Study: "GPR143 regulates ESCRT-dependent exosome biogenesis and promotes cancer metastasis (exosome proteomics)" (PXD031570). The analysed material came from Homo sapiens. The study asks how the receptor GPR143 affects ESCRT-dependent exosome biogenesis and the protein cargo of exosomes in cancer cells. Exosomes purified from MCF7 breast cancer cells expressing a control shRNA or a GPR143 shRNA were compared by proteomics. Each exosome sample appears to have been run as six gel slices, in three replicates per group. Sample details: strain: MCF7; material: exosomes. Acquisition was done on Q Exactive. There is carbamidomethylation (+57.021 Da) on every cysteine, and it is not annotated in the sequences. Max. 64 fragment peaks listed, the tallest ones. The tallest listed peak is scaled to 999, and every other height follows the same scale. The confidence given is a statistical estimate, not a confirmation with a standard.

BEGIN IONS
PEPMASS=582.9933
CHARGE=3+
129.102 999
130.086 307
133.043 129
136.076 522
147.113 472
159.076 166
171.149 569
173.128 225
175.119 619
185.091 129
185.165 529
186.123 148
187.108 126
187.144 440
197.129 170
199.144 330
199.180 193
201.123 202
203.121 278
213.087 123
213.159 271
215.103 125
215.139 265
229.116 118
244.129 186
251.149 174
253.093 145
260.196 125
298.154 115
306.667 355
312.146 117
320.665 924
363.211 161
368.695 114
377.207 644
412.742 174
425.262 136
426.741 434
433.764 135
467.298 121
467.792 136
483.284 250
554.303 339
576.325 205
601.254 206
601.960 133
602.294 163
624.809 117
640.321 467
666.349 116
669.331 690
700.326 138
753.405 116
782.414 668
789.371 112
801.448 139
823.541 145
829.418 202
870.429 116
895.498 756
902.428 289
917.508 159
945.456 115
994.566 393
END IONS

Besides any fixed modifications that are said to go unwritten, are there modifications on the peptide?
Yes. The peptide carries the following: oxidation on M2.

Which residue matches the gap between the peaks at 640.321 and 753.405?
They sit 113.084 apart, and that matches leucine or isoleucine (L/I) (residue mass 113.084).

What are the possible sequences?
KM[+15.9949]NLHLVLIDELHR
Estimated probability: 99%

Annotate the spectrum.
175.12 y1, 320.67 b5^2, 368.70 b6-17^2, 377.21 b6^2, 425.26 y3, 426.74 b7^2, 483.28 b8^2, 554.30 y4, 576.33 b5-64, 640.32 b5, 669.33 y5, 753.41 b6, 782.41 y6, 895.50 y7, 994.57 y8

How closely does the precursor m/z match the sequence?
Calc. m/z 582.9943, error -1.7 ppm.

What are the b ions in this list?
b5, b6, b7 and b8.

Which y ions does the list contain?
y1, y3, y4, y5, y6, y7 and y8.